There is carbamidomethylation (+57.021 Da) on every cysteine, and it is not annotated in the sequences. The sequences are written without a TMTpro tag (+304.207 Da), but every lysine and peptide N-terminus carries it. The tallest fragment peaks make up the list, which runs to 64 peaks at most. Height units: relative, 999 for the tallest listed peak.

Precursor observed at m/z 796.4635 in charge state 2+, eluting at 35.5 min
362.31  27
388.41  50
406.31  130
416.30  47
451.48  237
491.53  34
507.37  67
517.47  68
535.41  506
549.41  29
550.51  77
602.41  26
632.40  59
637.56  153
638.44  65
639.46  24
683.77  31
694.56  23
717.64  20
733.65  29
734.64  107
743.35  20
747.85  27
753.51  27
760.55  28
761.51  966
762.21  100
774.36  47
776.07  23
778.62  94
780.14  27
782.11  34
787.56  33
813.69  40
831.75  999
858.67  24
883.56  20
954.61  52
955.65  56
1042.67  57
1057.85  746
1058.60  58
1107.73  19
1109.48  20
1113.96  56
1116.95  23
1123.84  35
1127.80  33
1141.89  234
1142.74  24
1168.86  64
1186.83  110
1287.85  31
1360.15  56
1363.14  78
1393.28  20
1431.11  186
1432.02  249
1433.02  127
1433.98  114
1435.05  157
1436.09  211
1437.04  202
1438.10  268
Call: TEPEPPSVK
How sure: 99%
Mods: only the fixed ones
Molecular formula: C59[13C]14H120N12[15N]4O22
Error: +0.6 ppm
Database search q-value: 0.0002
Protein match: DNA polymerase delta subunit 3 (POLD3, Q15054)
Protein's organism: Homo sapiens
Observed mass: 1590.912 Da
Residues the ladder does not order: none
Interpreted peaks: 406.31 -> b1, 451.48 -> y1, 507.37 -> a2, 517.47 -> b2-H2O, 535.41 -> b2, 550.51 -> y2, 632.40 -> b3, 637.56 -> y3, 638.44 -> y3 M+1, 717.64 -> y4-NH3, 733.65 -> a4, 734.64 -> y4, 761.51 -> b4, 787.56 -> precursor-H2O++, 813.69 -> y5-H2O, 831.75 -> y5, 858.67 -> b5, 955.65 -> b6, 1042.67 -> b7, 1057.85 -> y7, 1123.84 -> b8-H2O, 1141.89 -> b8, 1142.74 -> b8 M+1, 1168.86 -> y8-H2O, 1186.83 -> y8

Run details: Taxon: Homo sapiens. HEK293T lysate mixed with EGTA, CaCl2, MgCl2 or both, heated 42-62 °C, soluble fraction collected; reduced, alkylated, SP3 cleanup, LysC/trypsin digestion, TMTpro labelling, fractionation; Orbitrap Eclipse LC-MS/MS. Experimental condition: strain: HEK293T; material: cell lysate, soluble fraction after heating; treatment: thermal gradient 42-62 °C (PISA). Proteolytic enzyme: trypsin. Spectra were acquired by CID fragmentation; the instrument was Orbitrap Eclipse. Fragment m/z values are accurate only to about 0.5.